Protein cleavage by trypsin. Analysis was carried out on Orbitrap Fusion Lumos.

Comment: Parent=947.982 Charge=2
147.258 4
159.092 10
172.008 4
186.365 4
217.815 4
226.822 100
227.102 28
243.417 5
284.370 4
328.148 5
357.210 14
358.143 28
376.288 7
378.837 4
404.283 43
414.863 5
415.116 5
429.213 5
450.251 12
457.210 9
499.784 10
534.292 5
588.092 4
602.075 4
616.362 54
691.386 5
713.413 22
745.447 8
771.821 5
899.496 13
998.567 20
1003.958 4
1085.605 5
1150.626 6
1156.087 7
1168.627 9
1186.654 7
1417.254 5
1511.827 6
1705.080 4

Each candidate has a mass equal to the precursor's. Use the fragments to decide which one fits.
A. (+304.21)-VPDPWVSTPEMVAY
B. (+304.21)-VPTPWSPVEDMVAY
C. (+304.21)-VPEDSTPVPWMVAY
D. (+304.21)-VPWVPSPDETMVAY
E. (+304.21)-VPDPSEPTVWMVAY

Option A, (+304.21)-VPDPWVSTPEMVAY. Count of matched b and y ions: 7 for A, 1 for B, 1 for C, 1 for D and 3 for E.

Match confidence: 0.99
Fragment matches:
| m/z | ion |
|---|---|
| 616.362 | b3 |
| 404.283 | b1 |
| 358.143 | int(PEM) |
| 713.413 | b4 |
| 998.567 | b6 |
| 899.496 | b5 |
| 159.092 | imm W |
| 1168.627 | b8-H2O |
| 457.210 | int(PEMV) |
| 1186.654 | b8 |
| 376.288 | a1 |
| 328.148 | int(TPE) |
| 1085.605 | b7 |